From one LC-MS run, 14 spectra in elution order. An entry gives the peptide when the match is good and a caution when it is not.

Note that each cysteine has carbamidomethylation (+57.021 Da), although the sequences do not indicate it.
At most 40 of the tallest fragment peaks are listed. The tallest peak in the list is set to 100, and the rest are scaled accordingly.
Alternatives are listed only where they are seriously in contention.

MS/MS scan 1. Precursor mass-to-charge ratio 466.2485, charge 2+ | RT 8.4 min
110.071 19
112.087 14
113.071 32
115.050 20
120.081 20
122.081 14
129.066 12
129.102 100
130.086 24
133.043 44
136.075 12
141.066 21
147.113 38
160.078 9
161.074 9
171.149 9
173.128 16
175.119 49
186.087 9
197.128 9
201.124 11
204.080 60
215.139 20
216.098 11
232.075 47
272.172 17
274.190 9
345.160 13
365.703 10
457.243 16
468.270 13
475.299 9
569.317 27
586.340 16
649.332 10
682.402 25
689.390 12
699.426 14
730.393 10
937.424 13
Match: CALTGRPR with an M+1 precursor
Estimated probability: 0.90
Intensity explained: 45%; Bonds covered: 4 of 7; Measured neutral mass: 930.482 Da (M+1 peak)
Annotated peaks: 112.087 -> Imm-R-NH3; 133.043 -> a1; 175.119 -> y1; 197.128 -> LT-H2O internal; 204.080 -> a2; 215.139 -> LT internal; 232.075 -> b2; 272.172 -> y2; 345.160 -> b3; 457.243 -> precursor-NH3 2+; 468.270 -> y4-NH3; 569.317 -> y5-NH3; 586.340 -> y5; 682.402 -> y6-NH3; 699.426 -> y6

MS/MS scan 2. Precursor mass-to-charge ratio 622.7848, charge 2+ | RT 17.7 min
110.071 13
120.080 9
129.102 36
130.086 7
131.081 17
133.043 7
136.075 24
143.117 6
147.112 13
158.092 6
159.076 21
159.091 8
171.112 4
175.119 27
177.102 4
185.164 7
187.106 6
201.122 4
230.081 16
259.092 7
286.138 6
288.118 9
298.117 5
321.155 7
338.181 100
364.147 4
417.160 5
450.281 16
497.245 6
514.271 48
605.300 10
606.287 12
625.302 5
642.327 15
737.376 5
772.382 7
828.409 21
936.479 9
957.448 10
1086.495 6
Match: SAEEWQPQNR
Estimated probability: 0.99
Error: -2.5 ppm; Intensity explained: 37%; Bonds covered: 6 of 9; Measured neutral mass: 1243.555 Da
Annotated peaks: 131.081 -> a2; 158.092 -> y1-NH3; 159.076 -> b2; 159.091 -> Imm-W; 175.119 -> y1; 288.118 -> b3; 417.160 -> b4; 497.245 -> y4-NH3; 514.271 -> y4; 625.302 -> y5-NH3; 642.327 -> y5; 828.409 -> y6; 957.448 -> y7; 1086.495 -> y8

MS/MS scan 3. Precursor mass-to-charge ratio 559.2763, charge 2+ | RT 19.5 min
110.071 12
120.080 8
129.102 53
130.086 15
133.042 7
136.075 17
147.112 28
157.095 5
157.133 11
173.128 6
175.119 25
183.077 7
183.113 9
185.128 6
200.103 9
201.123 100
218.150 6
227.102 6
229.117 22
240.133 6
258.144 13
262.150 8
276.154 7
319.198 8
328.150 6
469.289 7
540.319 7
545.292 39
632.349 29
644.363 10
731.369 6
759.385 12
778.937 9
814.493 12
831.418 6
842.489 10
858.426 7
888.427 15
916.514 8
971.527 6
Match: DLEDVPETAK with an M+1 precursor
Estimated probability: 0.99
Intensity explained: 55%; Bonds covered: 7 of 9; Measured neutral mass: 1116.538 Da (M+1 peak)
Annotated peaks: 129.102 -> y1-H2O; 130.086 -> y1-NH3; 147.112 -> y1; 201.123 -> a2; 218.150 -> y2; 227.102 -> PE internal; 229.117 -> b2; 319.198 -> y3; 328.150 -> PET internal; 545.292 -> y5; 644.363 -> y6; 759.385 -> y7; 888.427 -> y8

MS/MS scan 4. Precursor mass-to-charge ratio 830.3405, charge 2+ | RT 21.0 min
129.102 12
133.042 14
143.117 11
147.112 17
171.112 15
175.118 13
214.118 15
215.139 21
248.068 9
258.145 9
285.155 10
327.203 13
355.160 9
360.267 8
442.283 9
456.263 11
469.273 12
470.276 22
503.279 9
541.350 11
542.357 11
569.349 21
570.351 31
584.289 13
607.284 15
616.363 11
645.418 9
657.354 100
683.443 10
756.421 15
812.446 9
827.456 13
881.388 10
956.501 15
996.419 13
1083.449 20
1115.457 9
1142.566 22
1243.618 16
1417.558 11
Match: EISSCSN(deam)CEAFQAR
Estimated probability: 0.90
Error: -0.0 ppm; Intensity explained: 15%; Bonds covered: 4 of 13; Measured neutral mass: 1658.666 Da
Annotated peaks: 133.042 -> Imm-C(cam); 175.118 -> y1; 215.139 -> a2; 881.388 -> y7; 996.419 -> y8; 1083.449 -> y9

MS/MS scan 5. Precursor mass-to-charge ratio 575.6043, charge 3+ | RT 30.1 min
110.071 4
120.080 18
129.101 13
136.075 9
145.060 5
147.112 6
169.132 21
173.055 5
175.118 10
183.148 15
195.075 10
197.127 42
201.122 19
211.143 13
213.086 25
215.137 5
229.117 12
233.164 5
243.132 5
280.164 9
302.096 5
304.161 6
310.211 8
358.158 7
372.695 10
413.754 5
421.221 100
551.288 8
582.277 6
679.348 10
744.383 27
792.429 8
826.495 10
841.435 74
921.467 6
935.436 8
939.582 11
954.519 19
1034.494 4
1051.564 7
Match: N(deam)GEFIEVTEKDTEGR
Estimated probability: 0.80
Measured neutral mass: 1723.791 Da
Annotated peaks: 120.080 -> Imm-F; 145.060 -> a2; 173.055 -> b2; 175.118 -> y1; 302.096 -> b3; 582.277 -> y10 2+; 935.436 -> y8

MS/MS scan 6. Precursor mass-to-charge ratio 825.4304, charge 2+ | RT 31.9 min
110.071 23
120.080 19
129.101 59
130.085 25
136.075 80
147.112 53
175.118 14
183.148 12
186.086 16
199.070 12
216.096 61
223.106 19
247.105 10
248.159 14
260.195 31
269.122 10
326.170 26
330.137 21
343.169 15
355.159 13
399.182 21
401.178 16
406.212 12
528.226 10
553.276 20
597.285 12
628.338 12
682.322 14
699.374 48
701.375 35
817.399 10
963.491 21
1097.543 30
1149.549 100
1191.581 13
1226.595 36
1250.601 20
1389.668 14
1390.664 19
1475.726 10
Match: RADITAAPSVDEYLK with an M+1 precursor
Estimated probability: 0.99
Intensity explained: 46%; Bonds covered: 7 of 14; Measured neutral mass: 1648.846 Da (M+1 peak)
Annotated peaks: 129.101 -> y1-H2O; 130.085 -> y1-NH3; 136.075 -> Imm-Y; 147.112 -> y1; 260.195 -> y2; 343.169 -> b3; 399.182 -> PSVD internal; 528.226 -> PSVDE internal; 628.338 -> b6; 699.374 -> b7; 1097.543 -> b11; 1226.595 -> b12; 1389.668 -> b13; 1390.664 -> b13 isotope; 1475.726 -> y14-NH3

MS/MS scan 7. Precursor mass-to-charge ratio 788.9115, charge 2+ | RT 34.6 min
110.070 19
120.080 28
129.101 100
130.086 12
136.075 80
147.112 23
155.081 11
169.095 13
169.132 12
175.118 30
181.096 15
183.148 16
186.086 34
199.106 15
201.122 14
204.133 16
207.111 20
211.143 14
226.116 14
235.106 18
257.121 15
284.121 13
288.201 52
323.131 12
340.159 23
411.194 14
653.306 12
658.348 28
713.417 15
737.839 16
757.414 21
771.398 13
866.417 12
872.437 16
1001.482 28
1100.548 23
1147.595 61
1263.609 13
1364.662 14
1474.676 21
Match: LPTYVEDVPASDLR with an M+2 precursor
Estimated probability: 0.99
Intensity explained: 36%; Bonds covered: 9 of 13; Measured neutral mass: 1575.808 Da (M+2 peak)
Annotated peaks: 136.075 -> Imm-Y; 175.118 -> y1; 183.148 -> a2; 211.143 -> b2; 288.201 -> y2; 658.348 -> y6; 757.414 -> y7; 872.437 -> y8; 1001.482 -> y9; 1100.548 -> y10; 1263.609 -> y11; 1364.662 -> y12

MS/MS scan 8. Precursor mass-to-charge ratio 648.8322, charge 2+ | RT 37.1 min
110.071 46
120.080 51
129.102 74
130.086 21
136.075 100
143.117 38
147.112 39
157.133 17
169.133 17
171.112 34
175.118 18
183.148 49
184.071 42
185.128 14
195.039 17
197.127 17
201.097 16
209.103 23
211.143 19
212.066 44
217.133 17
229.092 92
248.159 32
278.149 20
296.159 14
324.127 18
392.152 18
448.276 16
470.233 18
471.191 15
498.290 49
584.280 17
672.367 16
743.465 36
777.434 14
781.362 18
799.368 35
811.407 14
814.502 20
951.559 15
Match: AHDFLTNPPTAI
Estimated probability: 0.85
Error: -0.9 ppm; Intensity explained: 27%; Bonds covered: 5 of 11; Measured neutral mass: 1295.650 Da
Annotated peaks: 110.071 -> Imm-H; 120.080 -> Imm-F; 185.128 -> y2-H2O; 209.103 -> b2; 278.149 -> PPT-H2O internal; 296.159 -> PPT internal; 324.127 -> b3; 471.191 -> b4; 498.290 -> y5; 584.280 -> b5; 781.362 -> b7-H2O; 799.368 -> b7

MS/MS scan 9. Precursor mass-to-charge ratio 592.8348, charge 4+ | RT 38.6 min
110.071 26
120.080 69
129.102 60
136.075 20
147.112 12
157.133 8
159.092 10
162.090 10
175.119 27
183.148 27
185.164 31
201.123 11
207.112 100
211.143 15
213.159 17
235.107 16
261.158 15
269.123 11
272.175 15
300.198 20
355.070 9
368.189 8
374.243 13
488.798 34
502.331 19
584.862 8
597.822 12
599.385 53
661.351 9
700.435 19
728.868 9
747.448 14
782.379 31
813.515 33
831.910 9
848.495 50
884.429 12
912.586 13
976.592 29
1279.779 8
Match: SFGNVHGVYKPGNVVLTPTILR
Estimated probability: 0.90
Error: +1.6 ppm; Intensity explained: 55%; Bonds covered: 8 of 21; Measured neutral mass: 2367.310 Da
Annotated peaks: 110.071 -> Imm-H; 120.080 -> Imm-F; 136.075 -> Imm-Y; 175.119 -> y1; 185.164 -> VL-CO internal; 207.112 -> a2; 213.159 -> VL internal; 235.107 -> b2; 269.123 -> PGN internal; 300.198 -> y5 2+; 368.189 -> PGNV internal; 502.331 -> y4; 599.385 -> y5; 700.435 -> y6; 728.868 -> b14 2+; 813.515 -> y7; 912.586 -> y8; 1279.779 -> y12

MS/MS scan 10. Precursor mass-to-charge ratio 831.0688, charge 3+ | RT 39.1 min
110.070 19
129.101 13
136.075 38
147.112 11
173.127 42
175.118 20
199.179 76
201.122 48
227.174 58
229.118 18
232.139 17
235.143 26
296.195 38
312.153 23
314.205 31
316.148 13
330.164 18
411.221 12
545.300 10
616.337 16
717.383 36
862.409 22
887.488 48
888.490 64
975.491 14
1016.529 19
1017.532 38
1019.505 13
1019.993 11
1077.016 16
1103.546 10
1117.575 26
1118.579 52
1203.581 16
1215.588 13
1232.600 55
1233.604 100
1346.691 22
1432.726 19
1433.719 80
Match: SLHDAYLEAFQSPAADRLTGDGR with an M+1 precursor
Estimated probability: 0.75
Measured neutral mass: 2490.185 Da (M+1 peak)
Annotated peaks: 110.070 -> Imm-H; 136.075 -> Imm-Y; 173.127 -> a2; 175.118 -> y1; 201.122 -> b2; 232.139 -> y2; 1019.505 -> y19 2+; 1077.016 -> y20 2+; 1215.588 -> y12

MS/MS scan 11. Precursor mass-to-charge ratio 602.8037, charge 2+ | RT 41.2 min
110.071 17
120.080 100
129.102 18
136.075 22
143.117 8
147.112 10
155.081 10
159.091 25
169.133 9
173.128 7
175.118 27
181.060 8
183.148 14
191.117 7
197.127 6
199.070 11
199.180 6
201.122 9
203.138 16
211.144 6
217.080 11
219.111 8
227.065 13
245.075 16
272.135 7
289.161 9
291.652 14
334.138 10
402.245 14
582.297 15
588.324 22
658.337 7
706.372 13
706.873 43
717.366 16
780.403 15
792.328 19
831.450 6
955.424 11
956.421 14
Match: FADVACAGPLLA
Estimated probability: 0.60
Measured neutral mass: 1203.593 Da
Annotated peaks: 120.080 -> Imm-F; 191.117 -> a2; 203.138 -> y2; 219.111 -> b2; 334.138 -> b3; 792.328 -> b8

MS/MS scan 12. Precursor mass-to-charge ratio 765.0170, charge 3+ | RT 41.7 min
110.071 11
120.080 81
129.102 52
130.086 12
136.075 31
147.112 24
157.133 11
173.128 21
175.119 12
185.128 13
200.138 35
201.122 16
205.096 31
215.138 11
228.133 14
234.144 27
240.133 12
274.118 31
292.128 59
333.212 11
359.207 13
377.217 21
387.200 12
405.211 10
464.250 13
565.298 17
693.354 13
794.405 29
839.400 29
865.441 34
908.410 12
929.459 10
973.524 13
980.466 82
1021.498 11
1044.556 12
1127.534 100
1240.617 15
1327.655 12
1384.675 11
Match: no confident match
Measured neutral mass: 2292.029 Da

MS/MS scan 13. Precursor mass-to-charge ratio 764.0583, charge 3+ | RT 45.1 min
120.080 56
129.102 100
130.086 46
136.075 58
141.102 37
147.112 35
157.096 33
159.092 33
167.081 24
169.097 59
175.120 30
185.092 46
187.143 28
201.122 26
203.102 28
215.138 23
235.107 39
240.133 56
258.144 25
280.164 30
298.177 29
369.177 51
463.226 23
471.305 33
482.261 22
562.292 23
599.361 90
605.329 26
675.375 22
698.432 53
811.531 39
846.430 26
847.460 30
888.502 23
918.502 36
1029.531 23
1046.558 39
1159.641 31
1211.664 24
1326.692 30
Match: TTPSIVAYMDN(deam)GEVLVGAPAKR
Estimated probability: 0.80
Measured neutral mass: 2289.153 Da
Annotated peaks: 136.075 -> Imm-Y; 175.120 -> y1; 185.092 -> b2-H2O; 203.102 -> b2; 240.133 -> APA internal; 280.164 -> PSI-H2O internal; 298.177 -> PSI internal; 369.177 -> b4-H2O; 471.305 -> y4; 482.261 -> b5-H2O; 599.361 -> y6; 698.432 -> y7; 846.430 -> y16 2+; 1211.664 -> y12; 1326.692 -> y13

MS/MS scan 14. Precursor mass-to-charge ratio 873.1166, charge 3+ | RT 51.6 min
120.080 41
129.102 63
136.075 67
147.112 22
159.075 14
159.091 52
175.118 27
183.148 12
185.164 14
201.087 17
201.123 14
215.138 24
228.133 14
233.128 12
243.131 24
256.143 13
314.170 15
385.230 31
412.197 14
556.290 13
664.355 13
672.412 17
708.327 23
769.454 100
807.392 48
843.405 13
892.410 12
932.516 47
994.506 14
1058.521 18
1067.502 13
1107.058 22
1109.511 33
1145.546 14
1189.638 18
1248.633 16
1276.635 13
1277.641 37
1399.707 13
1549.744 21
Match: ELAELVSEADLEQGSLYPPLSTVR with an M+1 precursor
Estimated probability: 0.75
Lower-ranked matches: ELAELVSEADLEQ(deam)GSLYPPLSTVR [0.15]
The extra dalton could be deamidation or an isotope peak.
Measured neutral mass: 2616.328 Da (M+1 peak)
Annotated peaks, assuming the first: 136.075 -> Imm-Y; 175.118 -> y1; 215.138 -> a2; 243.131 -> b2; 314.170 -> b3; 385.230 -> y7 2+; 556.290 -> b5; 769.454 -> y7; 932.516 -> y8

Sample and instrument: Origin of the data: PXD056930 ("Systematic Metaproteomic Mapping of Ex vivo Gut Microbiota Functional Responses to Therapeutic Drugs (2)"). Sample details: organism: human gut metagenome; material: feces (ex vivo cultured gut microbiota). The enzyme used for digestion was trypsin. Note that the data were acquired on Orbitrap Exploris 480 with HCD fragmentation.